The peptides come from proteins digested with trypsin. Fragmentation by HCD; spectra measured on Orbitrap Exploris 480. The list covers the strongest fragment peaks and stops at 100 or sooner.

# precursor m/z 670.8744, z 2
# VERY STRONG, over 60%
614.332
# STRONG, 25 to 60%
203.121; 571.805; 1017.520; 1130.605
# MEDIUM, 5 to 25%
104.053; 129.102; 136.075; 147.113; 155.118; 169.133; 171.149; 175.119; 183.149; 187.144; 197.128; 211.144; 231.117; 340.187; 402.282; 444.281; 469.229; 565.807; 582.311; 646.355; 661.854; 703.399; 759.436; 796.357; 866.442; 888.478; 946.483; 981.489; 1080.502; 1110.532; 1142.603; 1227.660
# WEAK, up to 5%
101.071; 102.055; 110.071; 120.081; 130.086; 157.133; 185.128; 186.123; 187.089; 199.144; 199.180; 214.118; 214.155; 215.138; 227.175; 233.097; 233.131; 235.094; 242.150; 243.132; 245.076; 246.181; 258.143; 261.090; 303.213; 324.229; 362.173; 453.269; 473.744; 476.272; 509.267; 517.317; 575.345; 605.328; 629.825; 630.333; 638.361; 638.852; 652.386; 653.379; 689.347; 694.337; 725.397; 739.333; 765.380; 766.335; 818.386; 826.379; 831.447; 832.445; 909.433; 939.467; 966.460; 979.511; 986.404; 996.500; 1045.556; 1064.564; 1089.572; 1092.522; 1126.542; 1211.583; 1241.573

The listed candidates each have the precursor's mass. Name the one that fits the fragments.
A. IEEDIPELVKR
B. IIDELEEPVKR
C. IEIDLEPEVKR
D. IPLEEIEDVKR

D, peptide IPLEEIEDVKR. Ion matches (b and y): 8 for A, 7 for B, 7 for C and 17 for D.

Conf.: 99%
Fragment annotation:
| m/z | ion |
|---|---|
| 175.12 | y1+ |
| 303.21 | y2+ |
| 402.28 | y3+ |
| 646.36 | y5+ |
| 759.44 | y6+ |
| 888.48 | y7+ |
| 1017.52 | y8+ |
| 509.27 | y8++ |
| 1130.61 | y9+ |
| 565.81 | y9++ |
| 1227.66 | y10+ |
| 614.33 | y10++ |
| 211.14 | b2+ |
| 324.23 | b3+ |
| 453.27 | b4+ |
| 582.31 | b5+ |
| 939.47 | b8+ |
| 605.33 | y10-H2O++ |
| 183.15 | a2+ |
| 340.19 | int. PLE |
| 469.23 | int. PLEE |
| 102.06 | imm. E |
Likely interfering peptide: VMEDYGAVTEVK [z=2] - y1+ 147.11, b2+ 231.12, y2+ 246.18, y4+ 476.27, y7+ 703.40, y9+ 981.49, y10+ 1110.53, y11+ 1241.57